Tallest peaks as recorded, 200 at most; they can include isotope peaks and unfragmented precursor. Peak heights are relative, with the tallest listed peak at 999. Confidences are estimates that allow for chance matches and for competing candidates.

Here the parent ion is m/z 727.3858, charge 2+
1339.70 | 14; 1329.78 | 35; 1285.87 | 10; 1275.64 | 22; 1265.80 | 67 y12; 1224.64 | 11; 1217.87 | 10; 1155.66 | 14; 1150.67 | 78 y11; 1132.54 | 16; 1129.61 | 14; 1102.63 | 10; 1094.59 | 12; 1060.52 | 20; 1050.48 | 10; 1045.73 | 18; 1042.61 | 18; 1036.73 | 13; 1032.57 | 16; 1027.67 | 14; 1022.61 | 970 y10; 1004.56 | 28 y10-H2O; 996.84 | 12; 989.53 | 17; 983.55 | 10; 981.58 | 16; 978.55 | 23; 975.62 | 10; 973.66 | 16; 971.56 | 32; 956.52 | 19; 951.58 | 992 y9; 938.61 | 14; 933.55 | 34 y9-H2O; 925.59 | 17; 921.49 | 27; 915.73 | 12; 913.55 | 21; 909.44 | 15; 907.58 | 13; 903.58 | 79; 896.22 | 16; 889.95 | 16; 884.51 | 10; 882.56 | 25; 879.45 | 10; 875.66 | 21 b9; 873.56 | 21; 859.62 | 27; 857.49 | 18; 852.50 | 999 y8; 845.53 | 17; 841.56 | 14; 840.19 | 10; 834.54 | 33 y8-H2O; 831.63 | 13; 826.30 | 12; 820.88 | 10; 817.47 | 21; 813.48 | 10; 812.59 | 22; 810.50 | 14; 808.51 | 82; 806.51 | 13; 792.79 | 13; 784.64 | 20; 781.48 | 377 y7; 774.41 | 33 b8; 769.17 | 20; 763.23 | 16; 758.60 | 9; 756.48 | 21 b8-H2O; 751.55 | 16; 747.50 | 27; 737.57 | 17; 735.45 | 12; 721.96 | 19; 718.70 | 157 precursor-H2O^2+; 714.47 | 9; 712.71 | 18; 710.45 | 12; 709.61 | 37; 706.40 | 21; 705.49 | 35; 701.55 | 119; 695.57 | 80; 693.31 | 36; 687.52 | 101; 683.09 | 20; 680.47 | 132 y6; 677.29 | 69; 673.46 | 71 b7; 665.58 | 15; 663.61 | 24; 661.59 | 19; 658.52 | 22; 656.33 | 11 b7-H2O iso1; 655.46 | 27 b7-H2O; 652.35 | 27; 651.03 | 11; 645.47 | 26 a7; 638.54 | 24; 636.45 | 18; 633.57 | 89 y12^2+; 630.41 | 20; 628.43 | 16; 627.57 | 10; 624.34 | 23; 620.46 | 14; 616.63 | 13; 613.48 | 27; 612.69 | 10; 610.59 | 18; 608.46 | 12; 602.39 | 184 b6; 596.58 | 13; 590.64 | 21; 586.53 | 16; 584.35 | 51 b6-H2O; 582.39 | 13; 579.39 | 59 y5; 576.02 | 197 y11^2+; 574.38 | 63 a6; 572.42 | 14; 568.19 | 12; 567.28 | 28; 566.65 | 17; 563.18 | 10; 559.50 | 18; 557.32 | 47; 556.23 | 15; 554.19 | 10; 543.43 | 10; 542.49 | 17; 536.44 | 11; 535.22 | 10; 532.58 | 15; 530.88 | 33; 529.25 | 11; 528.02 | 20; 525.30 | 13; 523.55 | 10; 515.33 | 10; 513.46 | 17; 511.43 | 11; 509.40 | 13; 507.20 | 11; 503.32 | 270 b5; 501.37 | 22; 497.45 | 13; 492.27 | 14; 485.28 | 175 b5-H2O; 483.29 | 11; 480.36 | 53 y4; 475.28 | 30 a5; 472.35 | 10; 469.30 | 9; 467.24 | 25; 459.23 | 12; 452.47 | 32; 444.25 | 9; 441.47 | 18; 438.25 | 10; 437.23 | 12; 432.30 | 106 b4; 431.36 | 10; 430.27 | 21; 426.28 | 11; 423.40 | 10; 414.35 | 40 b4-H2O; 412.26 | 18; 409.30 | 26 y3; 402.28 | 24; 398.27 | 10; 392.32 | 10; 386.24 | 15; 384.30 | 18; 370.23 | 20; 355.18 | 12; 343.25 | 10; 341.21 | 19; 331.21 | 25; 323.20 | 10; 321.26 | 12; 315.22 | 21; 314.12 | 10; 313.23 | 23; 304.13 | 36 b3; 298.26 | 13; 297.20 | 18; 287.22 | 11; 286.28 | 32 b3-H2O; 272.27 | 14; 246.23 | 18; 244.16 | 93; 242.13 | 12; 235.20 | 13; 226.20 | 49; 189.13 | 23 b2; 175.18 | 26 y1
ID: TSDKAVATTVAYAR, 0.99
Chemical formula: C62H104N18O22
Monoisotopic mass: 1452.7573 Da
Precursor mass error: -0.1 ppm
Matched intensity: 63%
Bonds covered: 11 of 13
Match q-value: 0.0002
Precursor neutral mass: 1452.757 Da
Order not fixed by the main ion series: T1-S2, Y12-A13

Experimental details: Experimental condition: run type: fraction series; organism: Candidatus Nanohaloarchaeum antarcticus with Halorubrum lacusprofundi (enrichment co-culture); material: cells (whole cell protein extract); extract: SDS-PAGE gel slice, in-gel trypsin digest; fraction: gel slice 52-95 kDa. Protease used: trypsin. Note that the instrument was Orbitrap Fusion Lumos. Fragment masses are of low resolution, good to about 0.5 m/z.